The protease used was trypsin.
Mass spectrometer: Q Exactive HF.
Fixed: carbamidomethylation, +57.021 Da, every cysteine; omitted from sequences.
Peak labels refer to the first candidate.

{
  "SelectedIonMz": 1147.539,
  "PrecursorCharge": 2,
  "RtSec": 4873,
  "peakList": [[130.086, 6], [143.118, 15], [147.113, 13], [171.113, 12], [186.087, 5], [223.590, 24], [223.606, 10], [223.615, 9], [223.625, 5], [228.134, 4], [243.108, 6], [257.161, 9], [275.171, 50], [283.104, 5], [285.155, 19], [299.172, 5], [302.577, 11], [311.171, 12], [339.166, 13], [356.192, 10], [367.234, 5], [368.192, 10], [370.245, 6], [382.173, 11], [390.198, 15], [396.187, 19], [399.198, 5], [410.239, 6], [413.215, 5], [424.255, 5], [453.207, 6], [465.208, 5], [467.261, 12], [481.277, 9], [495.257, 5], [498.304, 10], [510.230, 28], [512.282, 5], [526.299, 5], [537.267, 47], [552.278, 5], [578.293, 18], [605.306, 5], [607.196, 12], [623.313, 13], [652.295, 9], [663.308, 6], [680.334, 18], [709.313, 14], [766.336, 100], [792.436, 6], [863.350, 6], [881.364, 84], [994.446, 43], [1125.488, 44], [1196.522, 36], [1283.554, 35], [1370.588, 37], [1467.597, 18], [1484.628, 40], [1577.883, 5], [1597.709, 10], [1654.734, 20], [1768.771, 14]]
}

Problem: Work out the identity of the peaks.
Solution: 130.09 y(1)-NH3; 143.12 a(2); 147.11 y(1); 171.11 b(2); 186.09 internal QG; 228.13 internal LN; 243.11 internal QGG; 257.16 y(3)-H2O; 275.17 y(3); 285.16 internal GLN; 299.17 b(3); 339.17 b(4)-NH3; 356.19 b(4); 390.20 y(4); 396.19 b(5)-NH3; 399.20 internal NGLN; 413.22 b(5); 498.30 a(6); 526.30 b(6); 537.27 y(5); 623.31 b(7)-NH3; 652.30 y(6); 680.33 b(8)-NH3; 709.31 y(7); 766.34 y(8); 792.44 b(9)-H2O; 863.35 y(9)-H2O; 881.36 y(9); 994.45 y(10); 1125.49 y(11); 1196.52 y(12); 1283.55 y(13); 1370.59 y(14); 1467.60 y(15)-NH3; 1484.63 y(15); 1597.71 y(16); 1654.73 y(17); 1768.77 y(18)

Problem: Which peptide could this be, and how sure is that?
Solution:
- GLQGGLNGLNSSAMIDGGDFDGAK | 0.99

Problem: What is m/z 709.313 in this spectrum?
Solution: m/z 709.313 is labelled y(7), which refers to the last 7 residues (GDFDGAK), charge 1+.

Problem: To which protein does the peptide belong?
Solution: NADPH-protochlorophyllide oxidoreductase (KK1_003552, A0A151SR70), residues 249 to 272.

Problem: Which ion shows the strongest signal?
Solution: The annotation at m/z 766.336 is y(8), which stands for the last 8 residues (GGDFDGAK), charge 1+.